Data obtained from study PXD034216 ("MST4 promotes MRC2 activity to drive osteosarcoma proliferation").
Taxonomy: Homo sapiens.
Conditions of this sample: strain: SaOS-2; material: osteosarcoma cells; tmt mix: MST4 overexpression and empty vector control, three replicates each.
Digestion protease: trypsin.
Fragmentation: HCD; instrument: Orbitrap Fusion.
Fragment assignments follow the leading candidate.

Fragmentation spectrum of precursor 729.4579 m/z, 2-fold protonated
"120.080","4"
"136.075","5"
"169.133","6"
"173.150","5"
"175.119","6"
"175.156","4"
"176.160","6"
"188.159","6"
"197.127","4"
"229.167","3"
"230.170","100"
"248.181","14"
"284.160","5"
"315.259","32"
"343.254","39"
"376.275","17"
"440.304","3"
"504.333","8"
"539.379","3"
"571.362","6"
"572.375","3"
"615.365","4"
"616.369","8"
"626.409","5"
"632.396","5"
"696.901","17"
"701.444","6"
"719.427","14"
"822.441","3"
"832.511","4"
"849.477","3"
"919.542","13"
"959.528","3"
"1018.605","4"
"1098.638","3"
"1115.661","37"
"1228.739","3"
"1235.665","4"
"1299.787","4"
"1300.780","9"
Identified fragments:
y1 +K[TMT6plex]	376.275
y2 +Q	504.333
y3 +Q	632.396
y4 +S	719.427
y5 +L	832.511
y6 +S	919.542
y7 +V	1018.605
y8 +P	1115.661
b1 +[TMT6plex]-L	343.254
b2 +P	440.304
b3 +V	539.379
b4 +S	626.409
y3-NH3	615.365
y8-NH3	1098.638
a1	315.259
internal PV-CO	169.133
internal PV	197.127
internal PVS	284.160
cleaved tag	230.170
Best candidate: [TMT6plex]-LPVSLSQQK[TMT6plex] (99%)
Elemental formula: C60[13C]8H118N14[15N]2O18
Error: -0.5 ppm
Cleavages seen: 8 of 8
Protein: Peroxisomal membrane protein PEX16 (PEX16, Q9Y5Y5)
Location: 73-81
Species: Homo sapiens
Measured neutral mass: 1456.901 Da
Residues the ladder does not order: none